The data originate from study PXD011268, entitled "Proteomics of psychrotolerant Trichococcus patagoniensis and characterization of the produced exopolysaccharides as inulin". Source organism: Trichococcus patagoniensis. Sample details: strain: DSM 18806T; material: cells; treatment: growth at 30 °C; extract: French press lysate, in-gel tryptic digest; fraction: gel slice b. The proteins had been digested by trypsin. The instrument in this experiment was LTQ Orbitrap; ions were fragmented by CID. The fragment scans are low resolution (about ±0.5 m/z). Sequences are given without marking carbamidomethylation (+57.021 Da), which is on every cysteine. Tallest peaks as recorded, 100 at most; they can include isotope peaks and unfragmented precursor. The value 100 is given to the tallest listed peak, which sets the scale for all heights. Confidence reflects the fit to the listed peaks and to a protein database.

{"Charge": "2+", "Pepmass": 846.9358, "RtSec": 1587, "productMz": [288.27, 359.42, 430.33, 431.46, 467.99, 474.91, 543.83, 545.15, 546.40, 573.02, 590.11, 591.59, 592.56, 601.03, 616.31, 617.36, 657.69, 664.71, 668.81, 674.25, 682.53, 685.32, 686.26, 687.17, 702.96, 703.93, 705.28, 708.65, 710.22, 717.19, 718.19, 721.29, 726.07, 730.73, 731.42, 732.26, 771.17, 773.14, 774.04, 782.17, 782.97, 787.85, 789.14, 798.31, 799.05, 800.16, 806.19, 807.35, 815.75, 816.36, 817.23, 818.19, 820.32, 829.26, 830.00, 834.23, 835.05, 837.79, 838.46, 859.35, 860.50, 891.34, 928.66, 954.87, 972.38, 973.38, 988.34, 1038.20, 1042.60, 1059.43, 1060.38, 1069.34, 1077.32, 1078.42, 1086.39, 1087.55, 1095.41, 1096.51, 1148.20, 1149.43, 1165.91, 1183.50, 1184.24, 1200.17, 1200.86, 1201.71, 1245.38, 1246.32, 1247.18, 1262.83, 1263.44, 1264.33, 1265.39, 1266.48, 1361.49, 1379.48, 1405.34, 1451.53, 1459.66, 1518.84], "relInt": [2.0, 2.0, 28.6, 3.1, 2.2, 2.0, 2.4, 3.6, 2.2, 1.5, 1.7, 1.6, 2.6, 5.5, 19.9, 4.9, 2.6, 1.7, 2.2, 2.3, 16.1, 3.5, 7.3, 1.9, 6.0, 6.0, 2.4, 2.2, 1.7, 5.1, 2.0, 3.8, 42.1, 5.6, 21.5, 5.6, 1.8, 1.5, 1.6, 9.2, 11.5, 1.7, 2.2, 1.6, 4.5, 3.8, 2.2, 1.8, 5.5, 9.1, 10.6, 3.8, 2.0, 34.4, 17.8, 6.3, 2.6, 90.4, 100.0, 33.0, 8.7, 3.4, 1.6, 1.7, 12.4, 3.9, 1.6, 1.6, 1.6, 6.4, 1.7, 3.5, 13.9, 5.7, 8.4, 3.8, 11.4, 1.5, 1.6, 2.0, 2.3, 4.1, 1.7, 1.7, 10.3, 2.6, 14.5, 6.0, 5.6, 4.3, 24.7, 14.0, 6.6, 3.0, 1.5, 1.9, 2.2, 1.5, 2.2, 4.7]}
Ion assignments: y2 288.27, y5 545.15, y6 616.31, y7 731.42, y8 859.35, y9 972.38, y10 1086.39, y10^2 543.83, y12^2 682.53, y13^2 726.07, y14^2 782.17, b6 721.29, b7 834.23, b9 1077.32, b11 1263.44, b14 1518.84, y11-17 1183.50, b7-18 816.36, b7-17 817.23, b9-18 1059.43, b11-18 1245.38, y4 or y8^2 430.33, precursor-18^2 837.79, y6 isotope 617.36, y7 isotope 732.26, b7-17 isotope 818.19, b7 isotope 835.05, y8 isotope 860.50, y9 isotope 973.38, b9 isotope 1078.42, y10 isotope 1087.55, b11 isotope 1264.33
Ranked matches:
- ELSYNNIKDADAAIR, 99%
Formula: C72H117N21O26
Monoisotopic mass: 1691.8479 Da
Mass error: +5.4 ppm
Explained intensity: 55%
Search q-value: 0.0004
From protein: Bifunctional purine biosynthesis protein PurH (purH, A0A2T5III6)